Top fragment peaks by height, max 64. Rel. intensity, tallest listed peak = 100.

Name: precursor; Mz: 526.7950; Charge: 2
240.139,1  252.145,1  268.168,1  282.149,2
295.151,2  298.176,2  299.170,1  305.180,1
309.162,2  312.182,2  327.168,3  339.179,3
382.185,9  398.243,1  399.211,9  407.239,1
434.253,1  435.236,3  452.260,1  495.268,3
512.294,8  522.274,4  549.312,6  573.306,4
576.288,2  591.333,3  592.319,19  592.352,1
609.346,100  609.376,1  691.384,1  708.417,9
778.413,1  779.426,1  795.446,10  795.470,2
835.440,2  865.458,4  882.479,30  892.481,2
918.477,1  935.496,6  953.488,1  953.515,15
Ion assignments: 312.182 = y2 +HR | 399.211 = y3 +S | 512.294 = y4 +L | 609.346 = y5 +P | 305.180 = y5²⁺ | 708.417 = y6 +V | 795.446 = y7 +S | 882.479 = y8 +S | 953.515 = y9 +A | 295.151 = y2-NH3 | 382.185 = y3-NH3 | 495.268 = y4-NH3 | 591.333 = y5-H2O | 592.319 = y5-NH3 | 691.384 = y6-NH3 | 778.413 = y7-NH3 | 865.458 = y8-NH3 | 935.496 = y9-H2O | 327.168 = b4-H2O | 298.176 = PLS internal | 435.236 = PLSH internal
What it could be: {"VASSVPLSHR": "confident"}
Mods: none; Molecular formula: C45H77N15O14; Calculated monoisotopic mass: 1051.5774 Da; Precursor error: -1.9 ppm; Share of listed intensity explained: 85%; Source protein: Inter-alpha-trypsin inhibitor heavy chain H3-like (LOC116041553, A0A8C9ZUM7); Precursor neutral mass: 1051.575 Da; Order not shown by the fragments: H9-R10

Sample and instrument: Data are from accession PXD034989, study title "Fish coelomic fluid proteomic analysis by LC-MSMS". Protease used: trypsin. The data come from timsTOF Pro.